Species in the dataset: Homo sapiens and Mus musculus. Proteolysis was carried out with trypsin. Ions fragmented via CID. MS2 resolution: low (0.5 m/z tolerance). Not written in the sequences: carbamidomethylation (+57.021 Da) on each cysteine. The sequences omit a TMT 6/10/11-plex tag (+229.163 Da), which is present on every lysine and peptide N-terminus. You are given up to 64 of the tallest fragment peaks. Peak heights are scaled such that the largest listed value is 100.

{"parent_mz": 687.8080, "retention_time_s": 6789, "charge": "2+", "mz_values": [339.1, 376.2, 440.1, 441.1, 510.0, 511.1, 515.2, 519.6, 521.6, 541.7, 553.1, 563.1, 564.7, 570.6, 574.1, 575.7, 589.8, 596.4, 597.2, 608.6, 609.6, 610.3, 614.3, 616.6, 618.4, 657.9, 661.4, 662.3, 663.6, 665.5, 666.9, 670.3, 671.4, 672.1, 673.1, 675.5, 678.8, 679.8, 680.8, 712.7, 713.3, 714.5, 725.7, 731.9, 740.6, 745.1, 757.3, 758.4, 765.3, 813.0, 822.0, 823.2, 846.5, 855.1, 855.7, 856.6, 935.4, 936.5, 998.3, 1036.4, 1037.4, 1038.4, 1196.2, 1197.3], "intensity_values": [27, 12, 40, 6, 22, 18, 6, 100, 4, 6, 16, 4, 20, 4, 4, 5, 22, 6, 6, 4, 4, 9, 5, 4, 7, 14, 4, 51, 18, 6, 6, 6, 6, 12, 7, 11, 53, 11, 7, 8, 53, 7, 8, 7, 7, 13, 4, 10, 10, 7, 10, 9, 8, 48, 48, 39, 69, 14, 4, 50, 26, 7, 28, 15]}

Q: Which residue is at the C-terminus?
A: C, that is, cysteine.

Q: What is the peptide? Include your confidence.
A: FDAVCLTCC - near certain, 99%

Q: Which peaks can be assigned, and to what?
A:
| m/z | ion |
|---|---|
| 339.1 | y2 |
| 440.1 | y3 |
| 441.1 | y3 M+1 |
| 553.1 | y4 |
| 563.1 | b3 |
| 662.3 | b4 |
| 678.8 | p-H2O^2+ |
| 713.3 | y5 |
| 714.5 | y5 M+1 |
| 935.4 | b6 |
| 936.5 | b6 M+1 |
| 998.3 | y8 |
| 1036.4 | b7 |
| 1037.4 | b7 M+1 |

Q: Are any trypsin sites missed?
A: None.

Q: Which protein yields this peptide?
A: SUMO-activating enzyme subunit 1 (SAE1, Q9UBE0, Homo sapiens), residues 126 to 134 (not unique: other genes encoding it, 1).

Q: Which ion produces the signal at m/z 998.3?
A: What appears at m/z 998.3 is y8, namely the last 8 residues (DAVCLTCC), charge 1+.

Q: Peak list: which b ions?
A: b3, b4, b6 and b7.